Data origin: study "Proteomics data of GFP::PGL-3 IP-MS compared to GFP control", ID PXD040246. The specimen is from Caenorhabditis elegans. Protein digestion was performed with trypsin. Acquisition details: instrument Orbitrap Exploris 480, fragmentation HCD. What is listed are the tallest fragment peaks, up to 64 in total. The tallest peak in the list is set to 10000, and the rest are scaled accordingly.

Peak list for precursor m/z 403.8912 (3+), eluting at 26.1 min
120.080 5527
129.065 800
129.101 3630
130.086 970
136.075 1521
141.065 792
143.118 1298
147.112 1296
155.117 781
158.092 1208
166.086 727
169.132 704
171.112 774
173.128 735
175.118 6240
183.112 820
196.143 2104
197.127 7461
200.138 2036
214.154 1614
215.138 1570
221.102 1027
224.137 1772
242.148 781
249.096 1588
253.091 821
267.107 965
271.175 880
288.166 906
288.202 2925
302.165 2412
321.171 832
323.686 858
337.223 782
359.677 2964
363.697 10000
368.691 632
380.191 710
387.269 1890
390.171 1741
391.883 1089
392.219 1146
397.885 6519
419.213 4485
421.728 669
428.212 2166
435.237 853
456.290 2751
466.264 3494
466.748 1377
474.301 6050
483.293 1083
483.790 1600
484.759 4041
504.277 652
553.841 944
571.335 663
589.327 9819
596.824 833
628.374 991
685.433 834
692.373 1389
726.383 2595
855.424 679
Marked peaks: y1 +R 175.118, y2 +L 288.202, y3 +V 387.269, y4 +S 474.301, y5 +D 589.327, y6 +H 726.383, y6²⁺ 363.697, y7 +E 855.424, y8²⁺ +L 484.759, b2 +QL 242.148, y1-NH3 158.092, y2-NH3 271.175, y4-H2O 456.290, y7-H2O²⁺ 419.213, b2-H2O 224.137, b3-H2O 337.223, b4-H2O 466.264, b5-H2O²⁺ 302.165, b6-H2O²⁺ 359.677, a2 214.154, precursor-H2O³⁺ 397.885, int. EH-H2O 249.096, int. HD 253.091, int. EH 267.107, int. LEH 380.191
Plausible peptides:
  QLLEHDSVLR (prob. 99%)
Formula: C52H88N16O17; Precursor error: +0.4 ppm; Share of listed intensity explained: 58%; Bonds covered: 8 of 9; Protein: DUF4476 domain-containing protein (CELE_R148.3, Q8ITY8); Species: Caenorhabditis elegans; Measured neutral mass: 1208.652 Da; Order not shown by the fragments: Q1-L2